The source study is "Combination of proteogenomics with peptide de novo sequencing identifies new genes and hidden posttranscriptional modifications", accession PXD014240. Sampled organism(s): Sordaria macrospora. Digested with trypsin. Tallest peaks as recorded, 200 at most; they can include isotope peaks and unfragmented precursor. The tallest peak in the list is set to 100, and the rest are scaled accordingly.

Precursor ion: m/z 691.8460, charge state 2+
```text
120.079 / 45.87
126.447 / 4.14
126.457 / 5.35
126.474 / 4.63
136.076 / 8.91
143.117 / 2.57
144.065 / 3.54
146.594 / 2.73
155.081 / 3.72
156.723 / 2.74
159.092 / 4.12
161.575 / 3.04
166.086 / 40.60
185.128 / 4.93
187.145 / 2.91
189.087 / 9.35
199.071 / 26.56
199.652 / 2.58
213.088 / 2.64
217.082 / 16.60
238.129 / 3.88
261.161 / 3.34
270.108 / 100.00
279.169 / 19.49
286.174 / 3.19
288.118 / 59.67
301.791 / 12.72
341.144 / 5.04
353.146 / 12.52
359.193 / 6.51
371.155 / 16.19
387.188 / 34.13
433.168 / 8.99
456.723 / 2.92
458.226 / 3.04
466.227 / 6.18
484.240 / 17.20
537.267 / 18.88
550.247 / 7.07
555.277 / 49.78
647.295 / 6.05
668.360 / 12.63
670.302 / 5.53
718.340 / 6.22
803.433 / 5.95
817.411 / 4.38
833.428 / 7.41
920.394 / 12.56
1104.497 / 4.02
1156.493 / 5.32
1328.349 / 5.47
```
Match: DTAVYPGDTLAIF (0.99)
Elemental formula: C64H95N13O21; Precursor error: +0.7 ppm; Explained intensity: 77%; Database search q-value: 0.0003; Protein: Alcohol dehydrogenase-like N-terminal domain-containing protein (SMACR_05859, A0A8S8ZFX1); Location: 218-230; Species: Sordaria macrospora; Neutral mass: 1381.677 Da; Specificity: one end was not made by the enzyme
Fragment assignments: y1 +F (166.086), y2 +I (279.169), y8 (833.428), b2 +DT (217.082), b3 +A (288.118), b4 +V (387.188), b5 +Y (550.247), b6 +P (647.295), b9 +GDT (920.394), b11 +LA (1104.497), y2-H2O (261.161), b2-H2O (199.071), b3-H2O (270.108), a2 (189.087), a4 (359.193), PG internal (155.081), LA internal (185.128), TLA internal (286.174), PGDT internal (371.155), YPGD internal (433.168), PGDTL internal (484.240), PGDTLA internal (555.277), immonium F (120.079), immonium Y (136.076)